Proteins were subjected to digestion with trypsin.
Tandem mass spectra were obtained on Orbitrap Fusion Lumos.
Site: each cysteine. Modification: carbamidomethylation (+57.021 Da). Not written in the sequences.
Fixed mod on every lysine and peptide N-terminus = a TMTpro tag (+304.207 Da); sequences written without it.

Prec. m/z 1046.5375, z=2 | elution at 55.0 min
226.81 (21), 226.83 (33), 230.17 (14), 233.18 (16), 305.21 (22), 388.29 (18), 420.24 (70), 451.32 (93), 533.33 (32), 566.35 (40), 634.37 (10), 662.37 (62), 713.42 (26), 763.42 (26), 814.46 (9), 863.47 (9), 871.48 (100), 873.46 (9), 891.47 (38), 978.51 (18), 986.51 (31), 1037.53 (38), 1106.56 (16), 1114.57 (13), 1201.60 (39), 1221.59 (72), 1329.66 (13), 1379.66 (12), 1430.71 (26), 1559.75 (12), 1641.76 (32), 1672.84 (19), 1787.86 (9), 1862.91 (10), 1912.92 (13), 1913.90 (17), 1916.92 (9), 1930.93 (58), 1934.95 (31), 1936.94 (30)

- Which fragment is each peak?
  [(305.21, "tag ion"), (420.24, "b1"), (451.32, "y1"), (533.33, "b2"), (566.35, "y2"), (634.37, "a3"), (662.37, "b3"), (713.42, "y3"), (763.42, "b4"), (814.46, "y4"), (863.47, "a5"), (871.48, "y5"), (873.46, "b5-H2O"), (891.47, "b5"), (978.51, "b6"), (986.51, "y6"), (1037.53, "prec-H2O^2"), (1106.56, "b7"), (1114.57, "y7"), (1201.60, "y8"), (1221.59, "b8"), (1329.66, "y9"), (1379.66, "b10"), (1430.71, "y10"), (1559.75, "y11"), (1641.76, "b12"), (1672.84, "y12")]

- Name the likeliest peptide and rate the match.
  DLETQSQDGTFDK
P(correct): 99%

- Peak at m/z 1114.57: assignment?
  That's y7 at m/z 1114.57, in other words the last 7 residues (QDGTFDK), charge 1+.

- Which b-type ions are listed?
  b1, b2, b3, b4, b5, b6, b7, b8, b10 and b12.

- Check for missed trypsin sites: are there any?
  Zero missed sites.

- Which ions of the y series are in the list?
  y1, y2, y3, y4, y5, y6, y7, y8, y9, y10, y11 and y12.